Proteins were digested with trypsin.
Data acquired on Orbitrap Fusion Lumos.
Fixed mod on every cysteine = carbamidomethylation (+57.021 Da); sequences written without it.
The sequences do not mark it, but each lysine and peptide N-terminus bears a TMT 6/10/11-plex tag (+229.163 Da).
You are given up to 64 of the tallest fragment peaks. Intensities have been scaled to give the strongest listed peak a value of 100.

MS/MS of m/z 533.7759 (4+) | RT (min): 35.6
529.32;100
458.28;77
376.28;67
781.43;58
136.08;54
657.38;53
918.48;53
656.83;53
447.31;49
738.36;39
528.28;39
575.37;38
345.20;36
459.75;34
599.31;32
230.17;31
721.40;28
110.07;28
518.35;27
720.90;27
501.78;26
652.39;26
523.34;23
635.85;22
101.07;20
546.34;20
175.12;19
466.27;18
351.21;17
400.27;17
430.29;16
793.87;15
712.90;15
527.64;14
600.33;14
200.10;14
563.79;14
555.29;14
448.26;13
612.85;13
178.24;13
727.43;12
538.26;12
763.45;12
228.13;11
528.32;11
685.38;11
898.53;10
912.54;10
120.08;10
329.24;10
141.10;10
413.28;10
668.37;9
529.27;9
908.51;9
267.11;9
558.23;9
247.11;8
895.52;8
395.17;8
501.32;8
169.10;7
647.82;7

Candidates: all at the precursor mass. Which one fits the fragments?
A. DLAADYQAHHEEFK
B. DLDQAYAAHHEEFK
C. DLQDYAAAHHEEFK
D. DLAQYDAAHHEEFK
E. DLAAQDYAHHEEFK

Chosen: D (DLAQYDAAHHEEFK). Matched fragment ions of the b and y series: 11 for A, 11 for B, 11 for C, 15 for D and 11 for E.

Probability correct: 99%
Peak assignments: Imm-Q at 101.07, Imm-H at 110.07, Imm-F at 120.08, Imm-Y at 136.08, internal AQ at 200.10, cleaved tag at 230.17, internal HE at 267.11, b1 at 345.20, y1 at 376.28, internal DAAH at 395.17, a2 at 430.29, b2 at 458.28, y5(2+) at 459.75, a3 at 501.32, y2 at 523.34, y6(2+) at 528.28, precursor-H2O(4+) at 529.27, b3 at 529.32, y7(2+) at 563.79, y8(2+) at 599.31, y9-H2O(2+) at 647.82, y3 at 652.39, y9(2+) at 656.83, b4 at 657.38, y10(2+) at 738.36, y4 at 781.43, y11-NH3(2+) at 793.87, y5 at 918.48